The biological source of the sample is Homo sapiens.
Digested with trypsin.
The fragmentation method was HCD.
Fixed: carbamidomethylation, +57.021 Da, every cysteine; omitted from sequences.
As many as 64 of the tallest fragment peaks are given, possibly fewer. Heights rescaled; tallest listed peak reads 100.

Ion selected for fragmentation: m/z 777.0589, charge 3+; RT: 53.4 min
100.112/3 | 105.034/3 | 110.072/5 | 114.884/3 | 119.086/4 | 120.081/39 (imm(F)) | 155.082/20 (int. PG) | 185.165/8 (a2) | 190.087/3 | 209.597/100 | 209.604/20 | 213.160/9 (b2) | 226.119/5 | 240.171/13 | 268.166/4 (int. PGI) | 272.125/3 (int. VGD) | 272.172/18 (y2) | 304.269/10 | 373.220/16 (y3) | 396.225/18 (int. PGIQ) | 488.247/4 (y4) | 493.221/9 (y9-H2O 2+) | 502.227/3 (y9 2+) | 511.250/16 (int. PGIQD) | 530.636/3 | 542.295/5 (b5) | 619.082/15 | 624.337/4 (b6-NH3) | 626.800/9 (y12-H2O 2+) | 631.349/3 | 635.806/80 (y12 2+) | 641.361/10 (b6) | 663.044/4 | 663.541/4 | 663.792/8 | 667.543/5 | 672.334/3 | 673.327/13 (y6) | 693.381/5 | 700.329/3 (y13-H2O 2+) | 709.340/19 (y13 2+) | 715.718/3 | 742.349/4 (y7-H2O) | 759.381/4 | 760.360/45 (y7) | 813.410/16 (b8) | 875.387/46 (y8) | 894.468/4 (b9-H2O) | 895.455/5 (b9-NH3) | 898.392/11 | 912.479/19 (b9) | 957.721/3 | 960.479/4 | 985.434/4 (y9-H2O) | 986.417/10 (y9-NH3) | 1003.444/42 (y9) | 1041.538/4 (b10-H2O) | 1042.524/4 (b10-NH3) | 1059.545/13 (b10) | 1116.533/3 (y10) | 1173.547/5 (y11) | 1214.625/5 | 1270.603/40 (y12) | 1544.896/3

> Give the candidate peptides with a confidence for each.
{"IVSQNVGDVFPGIQDSGQDTPR": "99%"}

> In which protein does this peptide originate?
Zinc finger and BTB domain-containing protein 20 (ZBTB20, Q9HC78), residues 192 to 213.

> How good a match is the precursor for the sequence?
The calculated m/z equals 777.0521; accordingly, the error equals +8.7 ppm.